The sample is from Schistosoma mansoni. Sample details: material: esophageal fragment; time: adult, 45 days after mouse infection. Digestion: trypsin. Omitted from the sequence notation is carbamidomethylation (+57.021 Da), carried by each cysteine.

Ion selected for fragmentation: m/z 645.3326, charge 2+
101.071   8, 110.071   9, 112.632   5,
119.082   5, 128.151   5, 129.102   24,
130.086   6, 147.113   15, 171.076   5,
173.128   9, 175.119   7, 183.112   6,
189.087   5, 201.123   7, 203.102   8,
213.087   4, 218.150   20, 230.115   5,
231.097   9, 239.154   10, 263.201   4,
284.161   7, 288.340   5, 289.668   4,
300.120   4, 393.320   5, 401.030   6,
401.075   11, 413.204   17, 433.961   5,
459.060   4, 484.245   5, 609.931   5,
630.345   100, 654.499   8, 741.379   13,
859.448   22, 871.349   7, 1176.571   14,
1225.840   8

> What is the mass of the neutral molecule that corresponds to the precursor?
With 1.00728 as the proton mass, (m/z − 1.00728) × 2 = 1288.651 Da.

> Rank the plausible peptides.
ISTETQPSLDAK
Estimated confidence: 99%
Competing matches: nothing close

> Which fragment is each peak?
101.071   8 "imm(Q)", 110.071   9 "unknown", 112.632   5 "unknown",
119.082   5 "unknown", 128.151   5 "unknown", 129.102   24 "y1-H2O",
130.086   6 "y1-NH3", 147.113   15 "y1", 171.076   5 "int ST-H2O",
173.128   9 "a2", 175.119   7 "unknown", 183.112   6 "b2-H2O",
189.087   5 "int ST", 201.123   7 "b2", 203.102   8 "int TE-CO",
213.087   4 "int TE-H2O", 218.150   20 "y2", 230.115   5 "int TQ",
231.097   9 "int TE", 239.154   10 "unknown", 263.201   4 "unknown",
284.161   7 "b3-H2O", 288.340   5 "unknown", 289.668   4 "unknown",
300.120   4 "unknown", 393.320   5 "unknown", 401.030   6 "unknown",
401.075   11 "unknown", 413.204   17 "b4-H2O", 433.961   5 "unknown",
459.060   4 "unknown", 484.245   5 "unknown", 609.931   5 "unknown",
630.345   100 "y6", 654.499   8 "unknown", 741.379   13 "y7-NH3",
859.448   22 "y8", 871.349   7 "unknown", 1176.571   14 "y11",
1225.840   8 "unknown"